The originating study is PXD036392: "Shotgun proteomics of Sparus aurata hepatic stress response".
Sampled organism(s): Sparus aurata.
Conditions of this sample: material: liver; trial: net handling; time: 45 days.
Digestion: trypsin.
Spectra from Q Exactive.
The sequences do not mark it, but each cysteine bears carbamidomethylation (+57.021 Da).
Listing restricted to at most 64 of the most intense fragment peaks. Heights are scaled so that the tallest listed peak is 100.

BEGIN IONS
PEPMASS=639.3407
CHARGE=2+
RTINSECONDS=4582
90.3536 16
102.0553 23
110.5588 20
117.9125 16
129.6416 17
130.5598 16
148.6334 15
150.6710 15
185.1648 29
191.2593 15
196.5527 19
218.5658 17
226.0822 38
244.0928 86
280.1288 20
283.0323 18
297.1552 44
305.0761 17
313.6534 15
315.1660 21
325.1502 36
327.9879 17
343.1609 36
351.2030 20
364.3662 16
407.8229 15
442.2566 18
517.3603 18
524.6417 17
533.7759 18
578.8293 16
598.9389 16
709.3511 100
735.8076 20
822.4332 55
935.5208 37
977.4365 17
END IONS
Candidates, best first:
1) ENVLITEGAGFK (confidence 90%)
Modified residues: none; Error: +0.4 ppm; Matched intensity: 48%; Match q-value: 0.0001; Precursor neutral mass: 1276.667 Da; Residues whose order the peaks leave open: E1-N2, T6-A9, G10-K12
Ions assigned:
m/z 709.35: y7
m/z 244.09: b2
m/z 822.43: y8
m/z 226.08: b2-H2O
m/z 935.52: y9
m/z 343.16: b3
m/z 325.15: b3-H2O
m/z 102.06: a1
m/z 315.17: a3
m/z 351.20: y3